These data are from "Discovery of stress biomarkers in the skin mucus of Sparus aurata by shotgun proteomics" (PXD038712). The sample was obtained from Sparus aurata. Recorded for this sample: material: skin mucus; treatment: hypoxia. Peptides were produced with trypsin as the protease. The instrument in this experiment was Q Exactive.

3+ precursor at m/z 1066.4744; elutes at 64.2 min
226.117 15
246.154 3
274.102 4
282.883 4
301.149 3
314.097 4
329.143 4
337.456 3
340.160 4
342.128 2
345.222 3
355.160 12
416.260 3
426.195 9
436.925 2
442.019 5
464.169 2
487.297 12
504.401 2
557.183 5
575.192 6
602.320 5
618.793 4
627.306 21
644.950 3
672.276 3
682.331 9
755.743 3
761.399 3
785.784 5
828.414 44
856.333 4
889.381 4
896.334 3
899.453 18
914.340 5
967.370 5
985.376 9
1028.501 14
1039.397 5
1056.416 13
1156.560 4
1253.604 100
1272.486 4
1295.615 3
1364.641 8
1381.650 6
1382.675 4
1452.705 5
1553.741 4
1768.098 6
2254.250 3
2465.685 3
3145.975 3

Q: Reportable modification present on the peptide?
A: No.

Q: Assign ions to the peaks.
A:
246.15	y2 +AR
345.22	y3 +V
416.26	y4 +A
487.30	y5 +A
602.32	y6 +D
828.41	y8 +PE
899.45	y9 +A
1028.50	y10 +E
1156.56	y11 +Q
1253.60	y12 +P
627.31	y12^2+
1381.65	y13 +Q
1452.71	y14 +A
1553.74	y15 +T
575.19	b5
914.34	b8 +PNQ
985.38	b9 +A
1056.42	b10 +A
1272.49	b12 +SE
618.79	y12-17^2+
1364.64	y13-17
682.33	y13-18^2+
314.10	b3-18
557.18	b5-18
896.33	b8-18
967.37	b9-18
1039.40	b10-17
226.12	internal QP
274.10	internal SEG
301.15	internal TAQ
329.14	internal QEA
340.16	internal PNQ
342.13	internal PED
355.16	internal PQE
426.20	internal PQEA

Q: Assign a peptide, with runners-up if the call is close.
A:
1. ESDQDPNQAASEGSEVTAQPQEAPEDAAVAR [secure, 99%]

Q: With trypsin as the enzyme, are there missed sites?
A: It has none.

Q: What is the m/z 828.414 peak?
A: The peak at m/z 828.414 is the ion y8, which here means the last 8 residues (PEDAAVAR), charge 1+.

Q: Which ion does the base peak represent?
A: m/z 1253.604 corresponds to y12, i.e. the last 12 residues (PQEAPEDAAVAR), charge 1+.